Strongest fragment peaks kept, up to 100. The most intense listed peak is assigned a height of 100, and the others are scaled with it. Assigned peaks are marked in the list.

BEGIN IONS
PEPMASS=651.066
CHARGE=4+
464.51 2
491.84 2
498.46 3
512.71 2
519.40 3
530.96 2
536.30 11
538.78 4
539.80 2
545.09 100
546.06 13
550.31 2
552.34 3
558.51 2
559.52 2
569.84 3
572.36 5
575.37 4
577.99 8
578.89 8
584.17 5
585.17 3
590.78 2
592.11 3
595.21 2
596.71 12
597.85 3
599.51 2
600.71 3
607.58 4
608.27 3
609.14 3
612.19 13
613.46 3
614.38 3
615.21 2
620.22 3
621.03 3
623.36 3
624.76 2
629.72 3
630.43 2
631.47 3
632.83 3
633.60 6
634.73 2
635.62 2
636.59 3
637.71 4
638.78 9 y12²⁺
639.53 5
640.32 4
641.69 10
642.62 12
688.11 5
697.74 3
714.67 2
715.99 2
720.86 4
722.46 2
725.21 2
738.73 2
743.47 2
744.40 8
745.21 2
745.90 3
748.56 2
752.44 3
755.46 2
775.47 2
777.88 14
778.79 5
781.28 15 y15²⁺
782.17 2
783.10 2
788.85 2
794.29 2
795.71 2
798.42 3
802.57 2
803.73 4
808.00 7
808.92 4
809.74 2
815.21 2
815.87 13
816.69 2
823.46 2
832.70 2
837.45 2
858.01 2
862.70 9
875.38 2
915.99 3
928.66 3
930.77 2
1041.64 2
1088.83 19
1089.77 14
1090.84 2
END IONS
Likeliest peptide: DMMHSYYIGEVDSATLPAKPTFK
Match confidence: fairly high, 90%
Modifications: none
Molecular formula: C117H177N27O36S2
Intensity explained: 5%
Backbone bonds with an ion: 2 of 22
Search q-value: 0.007
Source protein: Cytochrome b5 heme-binding domain-containing protein (SELMODRAFT_271829, D8SRW7)
Protein positions: 67-89
Neutral mass: 2600.235 Da
Order not fixed by the main ion series: D1-I8, G9-V11, D12-K23

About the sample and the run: In terms of species, the sample is from Selaginella moellendorffii. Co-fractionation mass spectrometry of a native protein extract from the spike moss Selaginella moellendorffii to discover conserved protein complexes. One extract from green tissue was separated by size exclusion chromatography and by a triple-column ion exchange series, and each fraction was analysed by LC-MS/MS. Proteolysis was carried out with trypsin. Analysis was carried out on Orbitrap Fusion Lumos. Fragment m/z values are accurate only to about 0.5.